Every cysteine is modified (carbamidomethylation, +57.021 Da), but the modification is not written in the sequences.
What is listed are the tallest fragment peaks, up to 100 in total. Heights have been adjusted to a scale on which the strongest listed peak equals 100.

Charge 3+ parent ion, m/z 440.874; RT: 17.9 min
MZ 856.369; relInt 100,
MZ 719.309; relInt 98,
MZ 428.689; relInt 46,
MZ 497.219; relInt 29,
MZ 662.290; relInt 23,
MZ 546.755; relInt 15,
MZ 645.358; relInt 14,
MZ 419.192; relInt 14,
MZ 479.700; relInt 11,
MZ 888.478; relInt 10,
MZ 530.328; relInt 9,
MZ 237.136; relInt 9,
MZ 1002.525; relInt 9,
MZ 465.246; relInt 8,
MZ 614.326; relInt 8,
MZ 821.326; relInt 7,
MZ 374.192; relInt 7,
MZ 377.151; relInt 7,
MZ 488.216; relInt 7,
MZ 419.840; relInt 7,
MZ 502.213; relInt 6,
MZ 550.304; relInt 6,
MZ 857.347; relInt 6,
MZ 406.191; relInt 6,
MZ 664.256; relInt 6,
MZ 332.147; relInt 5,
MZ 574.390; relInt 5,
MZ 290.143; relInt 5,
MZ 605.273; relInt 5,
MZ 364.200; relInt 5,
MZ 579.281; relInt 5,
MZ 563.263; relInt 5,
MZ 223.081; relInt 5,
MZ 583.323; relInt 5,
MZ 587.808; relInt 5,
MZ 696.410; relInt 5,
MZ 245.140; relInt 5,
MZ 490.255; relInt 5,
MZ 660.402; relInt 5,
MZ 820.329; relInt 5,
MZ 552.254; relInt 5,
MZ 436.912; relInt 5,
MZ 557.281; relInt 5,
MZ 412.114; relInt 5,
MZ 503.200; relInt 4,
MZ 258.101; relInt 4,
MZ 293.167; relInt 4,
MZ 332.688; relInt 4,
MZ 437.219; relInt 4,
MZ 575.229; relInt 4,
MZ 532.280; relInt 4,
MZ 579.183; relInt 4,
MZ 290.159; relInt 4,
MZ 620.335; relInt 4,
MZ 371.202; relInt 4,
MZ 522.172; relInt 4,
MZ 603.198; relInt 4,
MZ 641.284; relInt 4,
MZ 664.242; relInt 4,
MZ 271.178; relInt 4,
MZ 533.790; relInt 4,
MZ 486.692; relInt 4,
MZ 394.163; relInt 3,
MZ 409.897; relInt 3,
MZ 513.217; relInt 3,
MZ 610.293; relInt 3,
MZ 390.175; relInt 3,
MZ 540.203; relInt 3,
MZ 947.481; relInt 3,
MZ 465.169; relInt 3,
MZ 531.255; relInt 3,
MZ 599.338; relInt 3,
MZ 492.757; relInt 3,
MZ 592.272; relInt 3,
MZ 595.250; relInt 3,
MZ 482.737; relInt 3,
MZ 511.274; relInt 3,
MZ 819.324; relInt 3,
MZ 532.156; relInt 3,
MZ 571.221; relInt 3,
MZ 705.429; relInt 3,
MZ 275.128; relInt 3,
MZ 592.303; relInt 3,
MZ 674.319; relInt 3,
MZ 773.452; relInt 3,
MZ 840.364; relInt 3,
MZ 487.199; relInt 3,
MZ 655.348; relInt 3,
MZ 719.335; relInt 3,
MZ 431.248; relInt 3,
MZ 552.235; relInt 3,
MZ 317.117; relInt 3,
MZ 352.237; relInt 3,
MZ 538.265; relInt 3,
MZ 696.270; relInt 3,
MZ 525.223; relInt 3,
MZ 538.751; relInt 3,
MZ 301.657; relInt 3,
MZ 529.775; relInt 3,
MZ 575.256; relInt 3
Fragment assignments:
290.143,y2+ +DR
419.192,y3+ +E
605.273,y4+ +W
662.290,y5+ +G
719.309,y6+ +G
856.369,y7+ +H
428.689,y7++
497.219,y8++ +H
546.755,y9++ +V
465.246,b4+
301.657,b5++ +H
488.216,y8-H2O++
237.136,int. VH
332.147,int. HHG
374.192,int. VHH
Match: DIVHHGGWEDR (99%)
Calculated mass: 1319.6007 Da
Intensity explained: 50%
Bond coverage: 8 of 10
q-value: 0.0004
Observed mass: 1319.600 Da
Order taken from the database: D1-I2, D10-R11

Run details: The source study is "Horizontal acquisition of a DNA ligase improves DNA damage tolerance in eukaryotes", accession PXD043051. In terms of species, the sample is from Adineta vaga. Sample conditions: material: whole animal soluble protein extract. Proteins were proteolysed with trypsin. Source instrument: timsTOF Pro.